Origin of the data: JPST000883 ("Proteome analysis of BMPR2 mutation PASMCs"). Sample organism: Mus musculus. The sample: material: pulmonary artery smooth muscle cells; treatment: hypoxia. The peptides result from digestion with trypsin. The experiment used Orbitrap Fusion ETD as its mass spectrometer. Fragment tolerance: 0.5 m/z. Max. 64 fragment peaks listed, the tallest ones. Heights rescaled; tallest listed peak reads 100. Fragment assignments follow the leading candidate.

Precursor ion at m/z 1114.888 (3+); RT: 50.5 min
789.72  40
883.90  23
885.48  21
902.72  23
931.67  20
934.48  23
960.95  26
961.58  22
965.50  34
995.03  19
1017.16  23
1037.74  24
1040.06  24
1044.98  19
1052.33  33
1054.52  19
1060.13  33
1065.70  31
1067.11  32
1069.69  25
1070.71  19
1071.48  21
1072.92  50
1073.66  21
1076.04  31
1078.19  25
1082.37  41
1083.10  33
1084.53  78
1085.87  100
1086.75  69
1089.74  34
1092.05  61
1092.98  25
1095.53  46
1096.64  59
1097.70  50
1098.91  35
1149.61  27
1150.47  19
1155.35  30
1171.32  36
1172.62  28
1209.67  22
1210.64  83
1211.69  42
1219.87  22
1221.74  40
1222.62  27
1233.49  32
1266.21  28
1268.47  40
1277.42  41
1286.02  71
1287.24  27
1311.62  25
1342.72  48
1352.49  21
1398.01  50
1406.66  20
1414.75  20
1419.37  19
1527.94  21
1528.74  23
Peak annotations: 1414.75 -> y(11); 1085.87 -> y(18)²⁺; 1171.32 -> y(20)²⁺; 1221.74 -> y(21)²⁺; 1286.02 -> y(22)²⁺; 1406.66 -> y(24)²⁺; 1073.66 -> b(9); 1172.62 -> b(10); 1527.94 -> y(12) or y(26)²⁺
Call: C[+57.0215]QNEQLQTAVTQQASQIQQHKDQYNLLK
Reliability: 0.90
Explained intensity: 16%
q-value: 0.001
Protein's organism: Mus musculus
Stretches of unproven order: C1-E4, Q5-L6, T11-I17, Q18-K28